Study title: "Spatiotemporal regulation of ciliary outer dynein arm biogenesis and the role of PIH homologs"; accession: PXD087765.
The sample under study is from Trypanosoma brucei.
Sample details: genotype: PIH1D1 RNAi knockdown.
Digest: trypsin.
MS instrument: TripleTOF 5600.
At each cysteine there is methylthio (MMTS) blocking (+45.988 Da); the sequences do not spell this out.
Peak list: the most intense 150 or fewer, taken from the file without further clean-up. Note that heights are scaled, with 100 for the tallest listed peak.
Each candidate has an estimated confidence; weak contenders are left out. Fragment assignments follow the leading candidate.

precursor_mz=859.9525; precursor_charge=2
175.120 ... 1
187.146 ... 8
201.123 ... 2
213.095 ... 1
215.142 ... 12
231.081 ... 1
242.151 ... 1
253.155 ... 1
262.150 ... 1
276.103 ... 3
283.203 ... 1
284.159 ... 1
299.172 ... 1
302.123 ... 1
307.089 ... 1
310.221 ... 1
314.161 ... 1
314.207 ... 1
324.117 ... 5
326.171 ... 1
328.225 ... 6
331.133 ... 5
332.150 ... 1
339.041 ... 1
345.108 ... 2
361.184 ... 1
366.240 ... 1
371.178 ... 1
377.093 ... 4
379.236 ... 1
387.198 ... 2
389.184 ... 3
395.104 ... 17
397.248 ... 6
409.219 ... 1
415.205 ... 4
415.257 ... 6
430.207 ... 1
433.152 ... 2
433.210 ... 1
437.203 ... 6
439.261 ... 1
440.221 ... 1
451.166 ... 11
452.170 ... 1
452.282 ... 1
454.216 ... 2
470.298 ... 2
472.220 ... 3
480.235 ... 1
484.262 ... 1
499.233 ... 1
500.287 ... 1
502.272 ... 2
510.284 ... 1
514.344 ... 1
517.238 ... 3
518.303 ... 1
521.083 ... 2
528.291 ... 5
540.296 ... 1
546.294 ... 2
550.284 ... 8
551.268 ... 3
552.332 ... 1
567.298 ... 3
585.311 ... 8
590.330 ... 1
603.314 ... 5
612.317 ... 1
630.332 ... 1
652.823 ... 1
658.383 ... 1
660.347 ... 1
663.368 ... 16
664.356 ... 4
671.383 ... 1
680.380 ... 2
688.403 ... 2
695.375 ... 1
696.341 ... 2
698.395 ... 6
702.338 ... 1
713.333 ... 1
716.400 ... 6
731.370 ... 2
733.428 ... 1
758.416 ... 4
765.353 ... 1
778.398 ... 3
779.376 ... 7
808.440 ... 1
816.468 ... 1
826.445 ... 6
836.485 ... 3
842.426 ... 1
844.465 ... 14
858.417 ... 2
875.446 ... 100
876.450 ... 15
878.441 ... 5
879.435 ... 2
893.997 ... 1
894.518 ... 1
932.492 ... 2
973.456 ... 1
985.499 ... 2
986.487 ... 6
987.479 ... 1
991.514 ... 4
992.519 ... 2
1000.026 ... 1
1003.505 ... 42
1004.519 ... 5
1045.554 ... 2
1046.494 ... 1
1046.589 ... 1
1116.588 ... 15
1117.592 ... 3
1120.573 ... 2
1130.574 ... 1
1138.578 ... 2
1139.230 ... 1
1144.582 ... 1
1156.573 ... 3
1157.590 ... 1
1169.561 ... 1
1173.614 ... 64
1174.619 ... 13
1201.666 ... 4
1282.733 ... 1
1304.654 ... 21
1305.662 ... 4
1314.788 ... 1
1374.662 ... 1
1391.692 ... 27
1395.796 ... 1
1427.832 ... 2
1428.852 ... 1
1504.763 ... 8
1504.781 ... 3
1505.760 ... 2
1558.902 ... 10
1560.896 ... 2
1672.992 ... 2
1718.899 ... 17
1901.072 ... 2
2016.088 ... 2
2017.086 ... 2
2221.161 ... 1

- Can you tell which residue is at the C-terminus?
  R = arginine.

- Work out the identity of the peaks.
  175.120: y1
187.146: a2
201.123: internal-LS
215.142: b2
242.151: internal-LQ
276.103: internal-SMG
299.172: internal-GLQ
307.089: y2-NH3
314.207: internal-LLS
324.117: y2
326.171: internal-PDI
328.225: b3
389.184: internal-LSMG
397.248: b4-H2O
415.257: b4
430.207: internal-MGLQ
437.203: y3
439.261: internal-PDIL
518.303: a5
528.291: b5-H2O
546.294: b5
550.284: y4
552.332: internal-PDILI
585.311: b6-H2O
603.314: b6
652.823: y11²⁺
663.368: y5
688.403: a7
696.341: y12²⁺
698.395: b7-H2O
716.400: b7
778.398: y6
816.468: a8
826.445: b8-H2O
844.465: b8
875.446: y7
876.450: y7 isotope
985.499: y8-H2O
986.487: y8-NH3
987.479: y8-NH3 isotope
1003.505: y8
1004.519: y8 isotope
1116.588: y9
1117.592: y9 isotope
1156.573: y10-NH3
1157.590: y10-NH3 isotope
1173.614: y10
1174.619: y10 isotope
1282.733: b12
1304.654: y11
1305.662: y11 isotope
1374.662: y12-NH3
1391.692: y12
1395.796: b13
1504.763: y13
1505.760: y13 isotope
1718.899: parent

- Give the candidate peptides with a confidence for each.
  TLLSMGLQPDILICR
ID confidence: very high, 99%

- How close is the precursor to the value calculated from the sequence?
  Since the calculated m/z is 859.9537, the error works out to -1.4 ppm.